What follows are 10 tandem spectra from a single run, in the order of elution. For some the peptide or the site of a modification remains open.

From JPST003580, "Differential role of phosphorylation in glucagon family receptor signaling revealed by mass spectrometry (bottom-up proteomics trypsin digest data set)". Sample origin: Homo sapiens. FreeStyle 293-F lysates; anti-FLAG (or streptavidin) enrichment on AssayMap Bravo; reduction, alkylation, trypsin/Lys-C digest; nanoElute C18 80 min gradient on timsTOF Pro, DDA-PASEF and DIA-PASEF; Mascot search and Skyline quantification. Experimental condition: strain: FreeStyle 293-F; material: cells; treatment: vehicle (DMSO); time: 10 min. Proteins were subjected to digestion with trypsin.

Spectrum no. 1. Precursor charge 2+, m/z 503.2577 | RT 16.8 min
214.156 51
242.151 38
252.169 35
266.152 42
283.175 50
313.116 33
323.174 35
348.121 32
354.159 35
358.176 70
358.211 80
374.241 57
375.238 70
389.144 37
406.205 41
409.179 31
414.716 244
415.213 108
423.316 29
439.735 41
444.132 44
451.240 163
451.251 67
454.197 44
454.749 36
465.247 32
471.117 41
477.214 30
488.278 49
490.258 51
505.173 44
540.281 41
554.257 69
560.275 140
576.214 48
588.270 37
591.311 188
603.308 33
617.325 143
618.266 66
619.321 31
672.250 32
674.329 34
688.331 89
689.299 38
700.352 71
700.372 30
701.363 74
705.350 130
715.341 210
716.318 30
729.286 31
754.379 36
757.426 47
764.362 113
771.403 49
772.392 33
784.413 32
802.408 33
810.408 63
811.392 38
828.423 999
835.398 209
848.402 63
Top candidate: (cam)-LAM(ox)ENNIK
How sure: 40%
Fragment ions: {"a2": 214.156, "b2": 242.151, "y3": 374.241, "y4": 488.278, "y5": 617.325, "b6-NH3": 729.286, "y6": 764.362, "y7-CH4SO": 771.403, "y7": 835.398}

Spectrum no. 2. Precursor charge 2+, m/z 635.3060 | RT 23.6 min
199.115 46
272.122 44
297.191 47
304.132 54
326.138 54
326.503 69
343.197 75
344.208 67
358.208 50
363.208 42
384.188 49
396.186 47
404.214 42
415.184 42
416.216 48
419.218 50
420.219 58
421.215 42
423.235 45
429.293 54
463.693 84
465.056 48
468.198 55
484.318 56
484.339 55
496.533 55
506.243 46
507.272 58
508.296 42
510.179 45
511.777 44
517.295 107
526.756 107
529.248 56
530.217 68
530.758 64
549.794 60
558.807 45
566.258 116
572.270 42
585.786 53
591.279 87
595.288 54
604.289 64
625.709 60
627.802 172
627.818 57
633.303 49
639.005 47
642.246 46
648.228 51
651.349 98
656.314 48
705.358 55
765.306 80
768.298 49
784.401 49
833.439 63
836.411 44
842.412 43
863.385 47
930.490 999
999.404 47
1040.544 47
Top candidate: (cam)-DLEAHIDSANK
How sure: 20%
Close rivals: DLEAHID(cam)SANK 10%
Positional isomers that this scan does not fully resolve.
Fragment ions for the first candidate: {"y7-NH3++": 384.188, "b3": 415.184, "y4": 419.218, "y7": 784.401}

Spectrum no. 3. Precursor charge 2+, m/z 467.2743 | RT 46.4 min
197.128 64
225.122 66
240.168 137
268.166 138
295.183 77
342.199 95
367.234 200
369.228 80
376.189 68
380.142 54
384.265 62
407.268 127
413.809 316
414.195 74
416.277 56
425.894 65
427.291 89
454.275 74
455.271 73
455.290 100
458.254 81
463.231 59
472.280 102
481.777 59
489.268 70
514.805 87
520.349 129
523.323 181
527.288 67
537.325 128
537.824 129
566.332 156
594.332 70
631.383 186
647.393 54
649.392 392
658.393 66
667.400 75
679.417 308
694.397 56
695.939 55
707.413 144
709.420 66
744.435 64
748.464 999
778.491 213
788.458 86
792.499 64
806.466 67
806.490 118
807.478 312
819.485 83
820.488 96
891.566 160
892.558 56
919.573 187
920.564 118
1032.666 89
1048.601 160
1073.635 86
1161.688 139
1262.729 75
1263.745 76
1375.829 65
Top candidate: no reliable match

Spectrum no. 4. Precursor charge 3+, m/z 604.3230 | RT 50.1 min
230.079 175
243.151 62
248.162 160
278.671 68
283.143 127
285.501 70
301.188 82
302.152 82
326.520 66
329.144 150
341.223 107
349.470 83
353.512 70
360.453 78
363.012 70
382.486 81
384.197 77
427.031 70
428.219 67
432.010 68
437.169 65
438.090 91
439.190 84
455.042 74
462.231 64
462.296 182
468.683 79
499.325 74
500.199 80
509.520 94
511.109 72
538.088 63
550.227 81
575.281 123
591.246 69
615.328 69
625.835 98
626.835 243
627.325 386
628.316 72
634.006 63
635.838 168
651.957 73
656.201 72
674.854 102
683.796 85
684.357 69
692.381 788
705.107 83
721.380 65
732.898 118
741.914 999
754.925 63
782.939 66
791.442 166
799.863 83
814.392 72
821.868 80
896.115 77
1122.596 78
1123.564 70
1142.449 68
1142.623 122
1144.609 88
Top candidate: (cam)-GDVVLQSDHVIETLTK
How sure: 35%
Fragment ions: {"b2": 230.079, "y2": 248.162, "b3": 329.144, "VLQ internal": 341.223, "b4": 428.219, "y4": 462.296, "y11-H2O++": 626.835, "y11-NH3++": 627.325, "y11++": 635.838, "y12++": 692.381, "y13-H2O++": 732.898, "y13++": 741.914, "y14-NH3++": 782.939, "y14++": 791.442, "y10": 1142.623}

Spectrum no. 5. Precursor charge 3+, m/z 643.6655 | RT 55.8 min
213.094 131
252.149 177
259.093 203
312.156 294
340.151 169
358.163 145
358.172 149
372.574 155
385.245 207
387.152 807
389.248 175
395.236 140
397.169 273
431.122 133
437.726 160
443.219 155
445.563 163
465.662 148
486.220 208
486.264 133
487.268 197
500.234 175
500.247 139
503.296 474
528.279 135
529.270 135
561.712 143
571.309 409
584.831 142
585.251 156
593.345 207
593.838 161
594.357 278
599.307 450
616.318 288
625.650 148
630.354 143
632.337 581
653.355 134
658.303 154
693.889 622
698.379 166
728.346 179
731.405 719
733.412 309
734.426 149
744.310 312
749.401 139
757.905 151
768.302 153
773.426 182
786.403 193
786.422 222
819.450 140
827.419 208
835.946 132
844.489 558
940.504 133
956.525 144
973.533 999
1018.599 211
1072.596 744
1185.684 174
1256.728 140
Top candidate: EEVGEEAIVELVENGK(cam)K
How sure: 65%
Close rivals: EEVGEEAIVELVENGKK(cam) 5%
Positional isomers that this scan does not fully resolve.
Fragment ions for the first candidate: {"y4++": 252.149, "b2": 259.093, "b3-H2O": 340.151, "b3": 358.163, "GEEA internal": 387.152, "y3": 389.248, "b4-H2O": 397.169, "y4-NH3": 486.264, "y8++": 487.268, "y4": 503.296, "y10-NH3++": 584.831, "y10++": 593.345, "y5": 632.337, "y6": 731.405, "b7": 744.310, "y13-NH3++": 749.401, "y13++": 757.905, "y14++": 786.422, "y15++": 835.946, "y7": 844.489, "y8": 973.533, "y9": 1072.596, "y10": 1185.684, "y11": 1256.728}

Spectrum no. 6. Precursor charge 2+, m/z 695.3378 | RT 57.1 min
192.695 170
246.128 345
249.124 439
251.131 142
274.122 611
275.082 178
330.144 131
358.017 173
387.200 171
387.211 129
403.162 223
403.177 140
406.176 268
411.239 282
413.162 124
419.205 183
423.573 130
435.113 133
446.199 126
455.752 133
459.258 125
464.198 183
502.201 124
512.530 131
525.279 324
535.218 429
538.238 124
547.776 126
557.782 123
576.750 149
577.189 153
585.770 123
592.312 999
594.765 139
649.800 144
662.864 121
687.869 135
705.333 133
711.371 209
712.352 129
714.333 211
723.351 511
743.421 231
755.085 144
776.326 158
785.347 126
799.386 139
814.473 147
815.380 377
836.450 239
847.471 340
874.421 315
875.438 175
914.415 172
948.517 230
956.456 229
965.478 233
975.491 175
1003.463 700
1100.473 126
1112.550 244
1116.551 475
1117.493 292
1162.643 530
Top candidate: IC(cam)LEYWNHLAA
How sure: 99%
Mods: carbamidomethylation on C2
Chemical formula: C64H92N16O17S
Mass error: +4.6 ppm
Bond coverage: 5 of 10
Species: Homo sapiens
Residues the ladder does not order: I1-C2, Y5-W6, H8-A11
Fragment ions: {"a2": 246.128, "b2": 274.122, "b3": 387.211, "y4": 411.239, "YWN internal": 464.198, "y5": 525.279, "y7": 874.421, "y8": 1003.463, "y9": 1116.551}

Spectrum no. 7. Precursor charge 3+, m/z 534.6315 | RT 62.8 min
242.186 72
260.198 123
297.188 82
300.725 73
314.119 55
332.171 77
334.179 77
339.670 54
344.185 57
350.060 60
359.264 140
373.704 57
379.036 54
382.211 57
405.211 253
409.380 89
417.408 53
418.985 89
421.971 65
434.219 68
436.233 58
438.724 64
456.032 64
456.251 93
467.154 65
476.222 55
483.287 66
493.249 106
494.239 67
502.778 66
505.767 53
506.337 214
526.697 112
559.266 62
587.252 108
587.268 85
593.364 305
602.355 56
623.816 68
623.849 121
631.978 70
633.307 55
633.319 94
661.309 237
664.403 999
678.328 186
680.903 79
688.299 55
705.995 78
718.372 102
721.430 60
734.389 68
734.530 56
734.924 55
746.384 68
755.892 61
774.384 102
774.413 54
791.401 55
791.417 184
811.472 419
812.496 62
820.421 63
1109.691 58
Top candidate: (cam)-NAIHANLFASFVLK
How sure: 60%
Fragment ions: {"y2-H2O": 242.186, "y2": 260.198, "y5++": 297.188, "SFV internal": 334.179, "b6++": 339.670, "y3": 359.264, "ASFV internal": 405.211, "IHAN internal": 436.233, "b4-NH3": 476.222, "b4": 493.249, "y4": 506.337, "y5": 593.364, "y11++": 623.849, "b6-NH3": 661.309, "y6": 664.403, "b6": 678.328, "b7-NH3": 774.384, "b7": 791.417, "y7": 811.472}

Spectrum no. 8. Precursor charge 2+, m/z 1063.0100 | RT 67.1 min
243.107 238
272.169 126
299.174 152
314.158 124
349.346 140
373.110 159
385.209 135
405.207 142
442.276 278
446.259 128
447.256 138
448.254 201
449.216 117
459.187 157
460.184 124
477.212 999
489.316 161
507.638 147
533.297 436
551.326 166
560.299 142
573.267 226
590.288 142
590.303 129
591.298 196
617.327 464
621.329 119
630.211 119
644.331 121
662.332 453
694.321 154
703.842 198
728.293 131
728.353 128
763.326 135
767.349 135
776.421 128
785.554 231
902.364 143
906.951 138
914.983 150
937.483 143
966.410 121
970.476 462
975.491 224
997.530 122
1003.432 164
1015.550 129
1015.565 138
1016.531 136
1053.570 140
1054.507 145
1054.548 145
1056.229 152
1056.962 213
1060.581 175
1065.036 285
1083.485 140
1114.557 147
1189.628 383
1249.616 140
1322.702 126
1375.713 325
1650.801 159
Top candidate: (cam)-GAGAYIC(cam)GEETALIESIEGK
How sure: 70%
Fragment ions: {"b3": 243.107, "y4": 446.259, "a5": 449.216, "IC(cam)GE internal": 460.184, "b5": 477.212, "y5": 533.297, "b6": 590.288, "y6-H2O": 644.331, "y6": 662.332, "y18++": 970.476, "precursor-NH3++": 1054.507, "y10": 1060.581, "y11": 1189.628, "y13": 1375.713}

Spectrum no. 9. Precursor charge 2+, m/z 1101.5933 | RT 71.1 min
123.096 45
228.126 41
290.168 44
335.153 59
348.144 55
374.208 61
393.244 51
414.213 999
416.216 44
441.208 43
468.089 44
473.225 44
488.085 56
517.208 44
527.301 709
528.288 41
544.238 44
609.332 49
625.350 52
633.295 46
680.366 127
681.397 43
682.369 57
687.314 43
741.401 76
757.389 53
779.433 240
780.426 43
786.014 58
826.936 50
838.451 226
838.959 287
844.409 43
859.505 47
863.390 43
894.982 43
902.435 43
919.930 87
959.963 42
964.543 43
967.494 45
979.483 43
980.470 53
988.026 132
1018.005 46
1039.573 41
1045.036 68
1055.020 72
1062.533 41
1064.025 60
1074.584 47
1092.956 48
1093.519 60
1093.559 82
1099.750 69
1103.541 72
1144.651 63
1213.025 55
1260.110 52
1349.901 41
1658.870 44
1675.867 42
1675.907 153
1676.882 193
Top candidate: (cam)-AVWLPGSQTELAIVTADFVK
How sure: 40%
Fragment ions: {"y3": 393.244, "b3": 414.213, "b4": 527.301, "y6": 680.366, "y7": 779.433, "y16++": 838.451, "y16++ M+1": 838.959, "y17++": 894.982, "b9-H2O": 979.483, "b9-NH3": 980.470, "y18++": 988.026, "y16-NH3": 1658.870, "y16": 1675.907, "b16-H2O": 1676.882}

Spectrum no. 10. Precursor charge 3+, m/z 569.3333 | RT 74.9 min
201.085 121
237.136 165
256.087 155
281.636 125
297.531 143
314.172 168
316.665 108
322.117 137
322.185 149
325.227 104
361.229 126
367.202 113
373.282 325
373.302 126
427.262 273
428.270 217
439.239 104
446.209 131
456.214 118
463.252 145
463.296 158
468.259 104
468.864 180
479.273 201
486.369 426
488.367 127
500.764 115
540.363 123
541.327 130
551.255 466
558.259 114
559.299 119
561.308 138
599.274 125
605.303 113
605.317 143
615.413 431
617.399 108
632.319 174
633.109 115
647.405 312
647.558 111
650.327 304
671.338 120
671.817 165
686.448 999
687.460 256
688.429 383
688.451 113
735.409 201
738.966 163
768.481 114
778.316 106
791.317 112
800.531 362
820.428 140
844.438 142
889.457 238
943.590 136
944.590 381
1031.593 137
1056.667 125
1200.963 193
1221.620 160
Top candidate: (cam)-DGALHVIGSLAEILLK
How sure: 65%
Fragment ions: {"LAE internal": 314.172, "b6-H2O++": 316.665, "y3": 373.282, "y9-H2O++": 463.296, "y4": 486.369, "b5": 551.255, "y5": 615.413, "b6-H2O": 632.319, "b6": 650.327, "y6": 686.448, "y14++": 738.966, "b8": 820.428, "b9-H2O": 889.457, "y9": 943.590, "y10": 1056.667}